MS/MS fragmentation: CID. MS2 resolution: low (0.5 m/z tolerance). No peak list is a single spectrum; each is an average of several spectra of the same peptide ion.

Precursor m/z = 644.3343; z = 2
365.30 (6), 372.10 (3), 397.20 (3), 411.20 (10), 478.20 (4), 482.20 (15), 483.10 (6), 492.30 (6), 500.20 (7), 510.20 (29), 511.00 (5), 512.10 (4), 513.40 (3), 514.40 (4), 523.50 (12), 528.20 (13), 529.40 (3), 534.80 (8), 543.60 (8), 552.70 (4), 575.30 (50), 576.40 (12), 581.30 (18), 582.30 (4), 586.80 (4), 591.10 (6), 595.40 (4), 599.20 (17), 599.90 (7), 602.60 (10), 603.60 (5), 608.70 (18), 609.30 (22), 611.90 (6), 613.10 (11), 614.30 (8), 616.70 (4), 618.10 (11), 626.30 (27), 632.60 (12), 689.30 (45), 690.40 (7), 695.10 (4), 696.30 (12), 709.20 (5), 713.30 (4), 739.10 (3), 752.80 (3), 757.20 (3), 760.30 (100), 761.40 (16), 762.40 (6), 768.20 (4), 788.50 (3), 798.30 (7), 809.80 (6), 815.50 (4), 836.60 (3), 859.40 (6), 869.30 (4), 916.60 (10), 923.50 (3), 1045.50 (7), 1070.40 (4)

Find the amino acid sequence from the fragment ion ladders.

The precursor ion (m/z 644.3343, charge 2+) has a neutral mass of 1286.654 Da.

Here is the y series, read from the C-terminus and starting from water plus a proton (19.018):
y 478.20: +459.18 = a gap, left open
y 575.30: +97.10 = P
y 689.30: +114.00 = N
y 760.30: +71.00 = A
y 859.40: +99.10 = V
y 916.60: +57.20 = G
y 1045.50: +128.90 = E
End of the y ladder to MH+: 242.16 = a gap consistent with E + L/I, or K/Q + N

We read the b series from the N-terminus, starting from a proton (1.007):
b 372.10: +371.09 = a gap, left open
b 528.20: +156.10 = a gap consistent with R, or G + V
b 599.20: +71.00 = A
b 713.30: +114.10 = N
b 923.50: +210.20 = a gap consistent with L/I + P
b 1070.40: +146.90 = perhaps F, or M(+15.99)
Difference between MH+ less water and the last b ion: 199.25 = a gap consistent with A + K/Q

Between the cleavages of b 923.50 and y 478.20, by the precursor mass: 113.03 = L/I

What the steps support is [242.16 Da]EGVANPL[146.90 Da][199.25 Da]; they leave the rest open. L is written for L/I.

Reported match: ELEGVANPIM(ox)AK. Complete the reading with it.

Gap 242.16 -> EL (242.127)
Gap 146.90 -> M(ox) (147.035)
Gap 199.25 -> AK (199.132)
Its calculated mass is 1286.654 Da, and the precursor gives 1286.654.

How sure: 99%
Ions assigned: {"372.10": "b3+", "411.20": "b4-H2O+", "478.20": "y4+", "500.20": "a5+", "510.20": "b5-H2O+", "523.50": "y10++", "528.20": "b5+", "575.30": "y5+", "576.40": "y5+ iso1", "581.30": "b6-H2O+", "582.30": "b6-H2O+ iso1", "599.20": "b6+", "689.30": "y6+", "690.40": "y6+ iso1", "696.30": "b7-NH3+", "713.30": "b7+", "760.30": "y7+", "761.40": "y7+ iso1", "859.40": "y8+", "916.60": "y9+", "923.50": "b9+", "1045.50": "y10+", "1070.40": "b10+"}